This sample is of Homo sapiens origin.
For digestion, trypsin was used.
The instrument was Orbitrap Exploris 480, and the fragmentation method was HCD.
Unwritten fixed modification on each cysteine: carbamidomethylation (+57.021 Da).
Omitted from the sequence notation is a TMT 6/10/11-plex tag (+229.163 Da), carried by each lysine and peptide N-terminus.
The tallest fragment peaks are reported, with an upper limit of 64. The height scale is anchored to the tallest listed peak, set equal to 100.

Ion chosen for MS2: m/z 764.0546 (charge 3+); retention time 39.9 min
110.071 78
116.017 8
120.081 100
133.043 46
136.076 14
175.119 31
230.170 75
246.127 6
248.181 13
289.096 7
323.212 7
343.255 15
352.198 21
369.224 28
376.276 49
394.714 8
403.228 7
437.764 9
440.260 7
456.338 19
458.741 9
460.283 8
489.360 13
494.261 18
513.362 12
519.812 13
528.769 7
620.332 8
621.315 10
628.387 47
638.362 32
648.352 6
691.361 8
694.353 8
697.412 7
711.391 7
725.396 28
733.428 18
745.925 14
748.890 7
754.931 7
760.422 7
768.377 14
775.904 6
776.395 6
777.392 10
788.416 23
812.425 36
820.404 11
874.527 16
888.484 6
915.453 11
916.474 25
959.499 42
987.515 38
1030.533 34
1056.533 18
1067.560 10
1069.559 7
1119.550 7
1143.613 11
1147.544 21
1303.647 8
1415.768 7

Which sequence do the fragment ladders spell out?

At charge 3+, a precursor m/z of 764.0546 gives a neutral mass of 2289.142 Da.

From the C-terminus, the y series, with water plus one proton (19.018) as its origin:
y1 175.119: +156.101 = R
y3 369.224: +194.105 = maybe P + P
y4 440.260: +71.036 = A
y6 638.362: +198.102 = a gap consistent with P + T
y7 725.396: +87.034 = S
y8 812.425: +87.029 = S
y9 959.499: +147.074 = F
y10 1030.533: +71.034 = A
y11 1143.613: +113.080 = L/I
y12 1303.647: +160.034 = C(+57.02)
The whole peptide (MH+) lies 986.50 above the last y ion, matching a gap that this step does not resolve

In the b series, reading runs from the N-terminus and begins at a proton (1.007):
b1 343.255: +342.248 = L/I with the terminal +229.16
b2 456.338: +113.083 = L/I
b3 513.362: +57.024 = G
b4 628.387: +115.025 = D
b5 788.416: +160.029 = C(+57.02)
b6 916.474: +128.058 = Q
b7 987.515: +71.041 = A
b8 1147.544: +160.029 = C(+57.02)

Combined: LLGDCQACLAFSS<198.102>A<194.105>R. These steps give only the mass of each gap. Mass does not tell L from I, so L stands for either.

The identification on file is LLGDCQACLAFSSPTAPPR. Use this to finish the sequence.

PT weighs 198.100, for the gap of 198.102.
PP weighs 194.106, for the gap of 194.105.
Total: 2289.145 Da calculated, 2289.142 Da from the precursor.

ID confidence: 99%
What each peak is: 175.119 y1; 369.224 y3; 440.260 y4; 638.362 y6; 725.396 y7; 812.425 y8; 959.499 y9; 1030.533 y10; 1143.613 y11; 1303.647 y12; 343.255 b1; 456.338 b2; 513.362 b3; 628.387 b4; 788.416 b5; 916.474 b6; 987.515 b7; 1147.544 b8; 352.198 y3-NH3; 760.422 a5; 888.484 a6; 1119.550 a8; 289.096 int(CQ); 120.081 immonium F; 133.043 immonium C(cam); 230.170 whole tag